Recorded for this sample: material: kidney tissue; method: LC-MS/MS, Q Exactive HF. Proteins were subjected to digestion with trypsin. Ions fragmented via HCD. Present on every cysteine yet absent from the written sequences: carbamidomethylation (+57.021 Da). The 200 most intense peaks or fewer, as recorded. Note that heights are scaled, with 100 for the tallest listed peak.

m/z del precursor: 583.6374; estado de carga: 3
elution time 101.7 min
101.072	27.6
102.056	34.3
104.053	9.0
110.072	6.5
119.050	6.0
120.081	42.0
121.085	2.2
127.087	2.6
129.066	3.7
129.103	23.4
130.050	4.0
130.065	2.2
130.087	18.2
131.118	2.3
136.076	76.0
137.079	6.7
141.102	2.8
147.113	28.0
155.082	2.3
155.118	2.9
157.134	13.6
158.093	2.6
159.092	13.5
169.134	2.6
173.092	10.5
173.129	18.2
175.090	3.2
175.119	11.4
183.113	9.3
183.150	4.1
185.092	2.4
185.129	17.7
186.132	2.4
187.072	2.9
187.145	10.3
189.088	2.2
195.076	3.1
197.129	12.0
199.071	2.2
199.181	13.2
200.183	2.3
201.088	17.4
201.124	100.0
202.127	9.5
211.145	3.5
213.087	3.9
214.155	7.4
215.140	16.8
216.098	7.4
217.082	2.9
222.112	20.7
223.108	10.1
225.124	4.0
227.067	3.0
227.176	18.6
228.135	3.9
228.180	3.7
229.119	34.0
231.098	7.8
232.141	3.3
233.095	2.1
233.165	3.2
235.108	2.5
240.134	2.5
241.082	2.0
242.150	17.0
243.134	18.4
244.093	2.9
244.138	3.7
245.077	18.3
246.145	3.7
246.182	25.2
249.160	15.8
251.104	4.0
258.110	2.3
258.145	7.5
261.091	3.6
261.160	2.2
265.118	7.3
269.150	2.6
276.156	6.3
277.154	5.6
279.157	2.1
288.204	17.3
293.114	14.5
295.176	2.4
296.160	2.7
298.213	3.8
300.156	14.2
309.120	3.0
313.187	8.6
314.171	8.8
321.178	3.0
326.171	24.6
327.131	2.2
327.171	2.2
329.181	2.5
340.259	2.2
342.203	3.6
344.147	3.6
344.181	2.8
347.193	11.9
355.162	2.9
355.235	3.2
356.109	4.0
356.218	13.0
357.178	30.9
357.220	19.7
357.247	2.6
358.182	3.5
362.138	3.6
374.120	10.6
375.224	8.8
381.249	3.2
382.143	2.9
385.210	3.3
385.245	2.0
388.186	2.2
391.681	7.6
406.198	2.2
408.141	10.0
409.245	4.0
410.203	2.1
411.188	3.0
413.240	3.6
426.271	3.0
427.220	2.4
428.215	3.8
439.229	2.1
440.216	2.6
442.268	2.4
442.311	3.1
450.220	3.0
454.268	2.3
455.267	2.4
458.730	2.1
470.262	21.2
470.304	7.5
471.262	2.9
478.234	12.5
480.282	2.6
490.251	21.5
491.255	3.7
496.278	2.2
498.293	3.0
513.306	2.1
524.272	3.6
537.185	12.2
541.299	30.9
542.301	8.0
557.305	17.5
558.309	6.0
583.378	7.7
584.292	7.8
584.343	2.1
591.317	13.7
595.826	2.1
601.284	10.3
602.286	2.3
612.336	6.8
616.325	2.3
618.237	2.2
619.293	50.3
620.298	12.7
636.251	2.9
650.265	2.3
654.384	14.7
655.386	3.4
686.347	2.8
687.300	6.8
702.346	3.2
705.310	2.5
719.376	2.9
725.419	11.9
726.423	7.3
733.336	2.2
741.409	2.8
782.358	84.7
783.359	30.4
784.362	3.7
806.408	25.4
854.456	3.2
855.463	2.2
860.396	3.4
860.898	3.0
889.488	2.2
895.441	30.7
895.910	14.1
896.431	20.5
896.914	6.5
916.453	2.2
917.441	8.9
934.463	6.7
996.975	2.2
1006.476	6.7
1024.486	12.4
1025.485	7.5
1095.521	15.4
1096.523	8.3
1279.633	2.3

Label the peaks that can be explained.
{"147.113": "y1 +K", "246.182": "y2 +V", "375.224": "y3 +E", "490.251": "y4 +D", "619.293": "y5 +E", "782.358": "y6 +Y", "391.681": "y6 2+", "895.441": "y7 +L", "1024.486": "y8 +E", "1095.521": "y9 +A", "1279.633": "y11 +AL", "229.119": "b2 +DL", "357.178": "b3 +Q", "470.262": "b4 +L", "541.299": "b5 +A", "654.384": "b6 +L", "725.419": "b7 +A", "854.456": "b8 +E", "129.103": "y1-H2O", "130.087": "y1-NH3", "601.284": "y5-H2O", "1006.476": "y8-H2O", "524.272": "b5-NH3", "201.124": "a2", "329.181": "a3", "442.268": "a4", "513.306": "a5", "157.134": "internal LA-CO", "173.092": "internal AE-CO", "185.129": "internal LA", "201.088": "internal AE", "214.155": "internal LQ-CO", "215.140": "internal EL-CO", "217.082": "internal ED-CO", "225.124": "internal EL-H2O", "227.067": "internal ED-H2O", "242.150": "internal LQ", "243.134": "internal EL", "245.077": "internal ED", "249.160": "internal LY-CO", "265.118": "internal YE-CO", "277.154": "internal LY", "293.114": "internal YE", "296.160": "internal LAE-H2O", "298.213": "internal LAL", "313.187": "internal QLA", "314.171": "internal LAE", "344.147": "internal DEV", "355.235": "internal LQL", "356.109": "internal EDE-H2O", "374.120": "internal EDE", "385.210": "internal ALAE", "388.186": "internal ELY-H2O", "406.198": "internal ELY", "408.141": "internal YED", "426.271": "internal LQLA", "537.185": "internal YEDE", "101.072": "Q immonium", "102.056": "E immonium", "136.076": "Y immonium", "137.079": "Y immonium 13C", "186.132": "internal LA 13C", "202.127": "a2 13C", "244.138": "internal EL 13C", "358.182": "b3 13C", "471.262": "b4 13C", "491.255": "y4 13C", "542.301": "b5 13C", "602.286": "y5-H2O 13C", "620.298": "y5 13C", "655.386": "b6 13C", "726.423": "b7 13C", "783.359": "y6 13C", "784.362": "y6 13C2", "855.463": "b8 13C", "1025.485": "y8 13C", "1096.523": "y9 13C"}

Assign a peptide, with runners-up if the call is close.
1. DLQLALAELYEDEVK | high